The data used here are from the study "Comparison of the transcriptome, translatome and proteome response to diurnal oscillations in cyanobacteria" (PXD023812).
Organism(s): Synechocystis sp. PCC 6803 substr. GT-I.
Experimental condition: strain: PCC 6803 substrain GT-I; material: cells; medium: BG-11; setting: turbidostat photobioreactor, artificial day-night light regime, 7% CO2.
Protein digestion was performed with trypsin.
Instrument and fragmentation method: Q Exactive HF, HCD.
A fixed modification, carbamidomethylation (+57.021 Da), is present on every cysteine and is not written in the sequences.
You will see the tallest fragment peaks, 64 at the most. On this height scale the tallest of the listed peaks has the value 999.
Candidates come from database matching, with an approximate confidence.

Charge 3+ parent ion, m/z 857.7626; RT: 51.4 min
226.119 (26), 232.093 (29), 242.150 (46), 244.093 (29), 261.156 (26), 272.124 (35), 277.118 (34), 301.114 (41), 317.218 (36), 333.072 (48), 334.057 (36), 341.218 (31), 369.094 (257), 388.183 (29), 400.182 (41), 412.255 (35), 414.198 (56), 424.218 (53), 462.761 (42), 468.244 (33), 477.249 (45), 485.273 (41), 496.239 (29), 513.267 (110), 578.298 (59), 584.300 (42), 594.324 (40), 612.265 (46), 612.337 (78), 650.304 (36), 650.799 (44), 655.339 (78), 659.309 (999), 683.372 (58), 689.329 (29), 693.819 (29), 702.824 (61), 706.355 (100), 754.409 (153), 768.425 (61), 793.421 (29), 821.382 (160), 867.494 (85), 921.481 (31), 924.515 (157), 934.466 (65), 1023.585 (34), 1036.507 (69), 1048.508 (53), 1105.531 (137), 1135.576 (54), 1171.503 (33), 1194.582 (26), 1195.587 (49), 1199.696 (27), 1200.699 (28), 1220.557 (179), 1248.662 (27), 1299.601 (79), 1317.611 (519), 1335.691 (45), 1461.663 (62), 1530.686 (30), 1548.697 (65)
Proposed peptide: VGDQLVAAIGVSGSPN[Deamidated]GNLDQTCGLK
Estimated probability: 0.99
Modifications: deamidation on N16 | Molecular formula: C107H179N31O40S | Calculated monoisotopic mass: 2570.2646 Da | Precursor mass error: +0.5 ppm | Explained intensity: 77% | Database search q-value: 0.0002 | Source protein: Slr1406 protein (slr1406, P73592) | Species: Synechocystis sp. | Measured neutral mass: 2570.266 Da
Assignments: 317.218 y3 | 477.249 y4 | 578.298 y5 | 706.355 y6 | 821.382 y7 | 934.466 y8 | 1048.508 y9 | 1105.531 y10 | 1220.557 y11 | 1317.611 y12 | 659.309 y12 2+ | 702.824 y13 2+ | 1461.663 y14 | 1548.697 y15 | 272.124 b3 | 400.182 b4 | 513.267 b5 | 612.337 b6 | 683.372 b7 | 754.409 b8 | 867.494 b9 | 924.515 b10 | 1023.585 b11 | 689.329 y6-NH3 | 1299.601 y12-H2O | 650.304 y12-H2O 2+ | 650.799 y12-NH3 2+ | 693.819 y13-H2O 2+ | 1530.686 y15-H2O | 496.239 b5-NH3 | 594.324 b6-H2O | 485.273 a5 | 232.093 internal SGS | 242.150 internal QL | 244.093 internal DQ | 301.114 internal GDQ | 341.218 internal QLV | 412.255 internal QLVA | 414.198 internal GDQL | 612.265 internal PN[Deamidated]GNLD